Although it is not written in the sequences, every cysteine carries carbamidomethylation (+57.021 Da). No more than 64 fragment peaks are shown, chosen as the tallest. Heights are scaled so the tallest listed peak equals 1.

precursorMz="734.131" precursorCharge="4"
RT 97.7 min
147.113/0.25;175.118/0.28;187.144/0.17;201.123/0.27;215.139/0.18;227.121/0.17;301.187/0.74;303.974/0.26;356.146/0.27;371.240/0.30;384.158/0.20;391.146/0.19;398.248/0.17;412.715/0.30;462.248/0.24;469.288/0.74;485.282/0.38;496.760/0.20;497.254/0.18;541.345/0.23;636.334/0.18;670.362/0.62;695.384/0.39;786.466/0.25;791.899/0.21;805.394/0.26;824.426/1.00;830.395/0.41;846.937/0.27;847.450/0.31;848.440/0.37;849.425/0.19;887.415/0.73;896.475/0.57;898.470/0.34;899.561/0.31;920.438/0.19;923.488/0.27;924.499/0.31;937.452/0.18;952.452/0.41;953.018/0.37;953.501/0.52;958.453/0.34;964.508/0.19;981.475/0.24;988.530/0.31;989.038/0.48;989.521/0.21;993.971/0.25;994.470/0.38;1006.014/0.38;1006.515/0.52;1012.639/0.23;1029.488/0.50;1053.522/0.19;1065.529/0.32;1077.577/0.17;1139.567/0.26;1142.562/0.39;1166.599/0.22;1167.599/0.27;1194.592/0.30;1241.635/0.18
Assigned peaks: y1 at 175.118; internal PEE at 356.146; y3 at 371.240; b4 at 398.248; b8 2+ at 412.715; b9 2+ at 462.248; b5 at 469.288; y4 at 485.282; b10-H2O 2+ at 496.760; b10-NH3 2+ at 497.254; y6 at 670.362; b7 at 695.384; y15 2+ at 791.899; b8 at 824.426; y7 at 830.395; b16 2+ at 846.937; y16 2+ at 848.440; y8 at 887.415; b17 2+ at 896.475; b9 at 923.488; b9 13C at 924.499; b18 2+ at 953.018; y18-H2O 2+ at 953.501; y9 at 958.453; b19 2+ at 988.530; b19 2+ 13C at 989.038; y19 2+ at 1006.014; y19 2+ 13C at 1006.515; y10 at 1029.488; b11 at 1139.567; y11 at 1142.562; y12 at 1241.635
Sequence: RAAVAPEEVSEVIFGHVLAAGCGQNPVR (very strong, 99%)
Mods: only the fixed ones | Elemental formula: C127H205N39O39S | Explained intensity: 60% | Taxon: Bos taurus | Neutral mass: 2932.495 Da | Residues the ladder does not order: R1-V4, P6-E7, S10-E11, F14-H16, G23-Q24, P26-V27
Probably co-isolated: EVDILISTALIPGK (2+), giving y1 at 147.113; y3 at 301.187; y8 at 786.466; y9 at 899.561; y10 at 1012.639

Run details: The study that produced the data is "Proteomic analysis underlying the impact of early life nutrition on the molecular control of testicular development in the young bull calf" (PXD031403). Organism: Bos taurus. Recorded for this sample: material: testes parenchyma. Digested with trypsin. Acquisition: HCD on Q Exactive.